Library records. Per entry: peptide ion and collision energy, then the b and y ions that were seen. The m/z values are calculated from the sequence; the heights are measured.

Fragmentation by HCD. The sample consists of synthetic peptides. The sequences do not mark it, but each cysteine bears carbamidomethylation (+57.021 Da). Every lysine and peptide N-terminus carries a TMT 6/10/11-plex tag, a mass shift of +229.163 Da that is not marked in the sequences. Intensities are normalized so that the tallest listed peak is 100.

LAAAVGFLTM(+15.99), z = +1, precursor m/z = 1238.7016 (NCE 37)
1073.656 3 (b9)
972.608 11 (b8)
859.524 34 (b7)
712.456 56 (b6)
655.434 41 (b5)
556.366 100 (b4)
485.328 72 (b3)
414.291 40 (b2)
343.254 28 (b1)
267.101 4 (y2)
166.053 2 (y1)

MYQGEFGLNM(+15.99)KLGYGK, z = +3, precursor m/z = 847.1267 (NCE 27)
1155.571 26 (b8)
1090.085 43 (y15^2)
1054.042 23 (b14^2)
1008.553 26 (y14^2)
985.465 10 (b6)
972.510 12 (b13^2)
944.524 79 (y13^2)
943.999 51 (b12^2)
916.013 13 (y12^2)
887.457 46 (b11^2)
851.492 58 (y11^2)
838.397 48 (b5)
777.958 35 (y10^2)
766.466 43 (y5)
692.905 37 (y8^2)
653.382 80 (y4)
652.333 37 (b3)
635.883 26 (y7^2)
596.361 24 (y3)
562.366 29 (y6^2)
524.274 50 (b2)
433.297 58 (y2)
376.276 30 (y1)
361.211 100 (b1)

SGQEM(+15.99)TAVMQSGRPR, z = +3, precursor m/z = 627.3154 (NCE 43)
1001.531 5 (y9)
930.494 14 (y8)
879.408 6 (b6)
831.425 54 (y7)
778.360 10 (b5)
700.385 24 (y6)
631.325 100 (b4)
572.326 28 (y5)
551.793 9 (y10^2)
502.282 99 (b3)
501.269 40 (y9^2)
485.294 9 (y4)
465.751 10 (y8^2)
416.216 26 (y7^2)
374.224 27 (b2)
350.696 9 (y6^2)
317.202 16 (b1)
286.667 7 (y5^2)
272.172 54 (y2)
243.151 4 (y4^2)
175.119 57 (y1)

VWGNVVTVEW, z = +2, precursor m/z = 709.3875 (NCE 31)
1213.678 29 (b9)
1084.635 19 (b8)
985.567 51 (b7)
884.519 65 (b6)
785.451 100 (b5)
686.382 61 (b4)
515.318 6 (b2)
334.140 7 (y2)
329.239 12 (b1)
205.097 35 (y1)

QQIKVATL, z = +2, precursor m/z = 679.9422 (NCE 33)
1126.735 1 (b6)
1001.656 15 (y7)
956.629 2 (b4)
873.597 10 (y6)
760.513 18 (y5)
614.395 71 (b7^2)
599.371 14 (b3)
563.871 100 (b6^2)
528.352 72 (b5^2)
486.287 20 (b2)
478.818 43 (b4^2)
358.229 30 (b1)
233.150 3 (y2)

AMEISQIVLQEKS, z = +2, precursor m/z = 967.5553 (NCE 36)
1633.903 1 (y12)
1502.863 2 (y11)
1471.803 3 (b11)
1373.820 5 (y10)
1342.760 4 (b10)
1260.736 14 (y9)
1214.702 10 (b9)
1173.704 6 (y8)
1101.618 28 (b8)
1045.646 11 (y7)
1002.549 39 (b7)
932.561 30 (y6)
915.034 9 (b12^2)
889.465 45 (b6)
833.493 38 (y5)
761.406 24 (b5)
720.409 34 (y4)
674.374 43 (b4)
592.350 33 (y3)
561.290 100 (b3)
463.308 45 (y2)
432.248 33 (b2)
301.207 48 (b1)

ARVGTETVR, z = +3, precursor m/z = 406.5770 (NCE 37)
843.489 5 (b6)
761.415 18 (y7)
662.347 28 (y6)
605.325 13 (y5)
504.278 21 (y4)
472.772 18 (b7^2)
422.248 28 (b6^2)
375.235 30 (y3)
357.727 5 (b5^2)
301.207 7 (b1)
274.187 10 (y2)
229.158 13 (b2^2)
175.119 100 (y1)

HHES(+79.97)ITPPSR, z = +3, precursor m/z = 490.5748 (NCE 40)
670.388 10 (y6)
633.331 4 (b3)
557.304 33 (y5)
504.288 34 (b2)
456.257 100 (y4)
400.668 3 (b4^2)
367.229 98 (b1)
359.204 29 (y3)
317.169 32 (b3^2)
262.151 3 (y2)
252.648 33 (b2^2)
228.632 19 (y4^2)
180.106 1 (y3^2)
175.119 27 (y1)

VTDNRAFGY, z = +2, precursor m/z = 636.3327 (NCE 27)
943.427 20 (y8)
842.379 3 (y7)
727.352 100 (y6)
659.356 3 (b4)
545.796 6 (b8^2)
545.313 90 (b3)
517.285 7 (b7^2)
443.751 4 (b6^2)
430.286 3 (b2)
408.232 10 (b5^2)
386.171 3 (y3)
329.239 14 (b1)
239.103 7 (y2)
182.081 4 (y1)

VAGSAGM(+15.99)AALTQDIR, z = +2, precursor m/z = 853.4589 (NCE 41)
961.497 2 (b9)
890.460 2 (b8)
887.495 8 (y8)
819.423 2 (b7)
816.457 4 (y7)
745.420 3 (y6)
672.388 14 (b6)
632.336 3 (y5)
615.366 6 (b5)
544.329 12 (b4)
531.289 5 (y4)
457.297 8 (b3)
403.230 3 (y3)
400.276 13 (b2)
329.239 28 (b1)
288.203 100 (y2)
175.119 29 (y1)